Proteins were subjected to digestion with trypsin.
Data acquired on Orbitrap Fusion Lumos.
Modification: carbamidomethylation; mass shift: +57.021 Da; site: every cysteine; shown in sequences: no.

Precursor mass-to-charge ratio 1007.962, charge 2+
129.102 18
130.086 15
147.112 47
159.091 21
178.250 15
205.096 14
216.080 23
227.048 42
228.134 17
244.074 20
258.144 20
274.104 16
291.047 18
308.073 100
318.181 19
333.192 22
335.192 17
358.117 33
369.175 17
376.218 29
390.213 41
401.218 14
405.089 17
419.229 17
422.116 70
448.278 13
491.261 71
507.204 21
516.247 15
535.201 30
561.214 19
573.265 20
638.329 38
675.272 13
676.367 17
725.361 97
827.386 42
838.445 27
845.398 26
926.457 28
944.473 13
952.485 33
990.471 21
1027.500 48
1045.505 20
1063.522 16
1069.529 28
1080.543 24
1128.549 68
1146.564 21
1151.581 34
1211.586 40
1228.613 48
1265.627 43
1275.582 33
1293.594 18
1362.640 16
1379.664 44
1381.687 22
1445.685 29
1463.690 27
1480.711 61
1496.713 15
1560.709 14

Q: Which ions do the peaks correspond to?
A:
147.112  y(1)
333.192  y(2)
390.213  y(3)
491.261  y(4)
638.329  y(5)
725.361  y(6)
838.445  y(7)
952.485  y(8)
1080.543  y(9)
1151.581  y(10)
1265.627  y(11)
1379.664  y(12)
1480.711  y(13)
308.073  b(2)
422.116  b(3)
535.201  b(4)
129.102  y(1)-H2O
130.086  y(1)-NH3
1063.522  y(9)-NH3
1362.640  y(12)-NH3
1463.690  y(13)-NH3
244.074  b(2)-CH4SO
358.117  b(3)-CH4SO
405.089  b(3)-NH3
507.204  a(4)
228.134  internal NL
159.091  immonium W

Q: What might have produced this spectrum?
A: CM(ox)NLTNNAQNLSFTGWK
Conf.: firm

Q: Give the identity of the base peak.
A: The ion at m/z 308.073 is b(2), corresponding to the first 2 residues (CM), charge 1+.

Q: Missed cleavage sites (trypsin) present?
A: The peptide contains none.

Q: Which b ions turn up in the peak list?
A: b2, b3 and b4.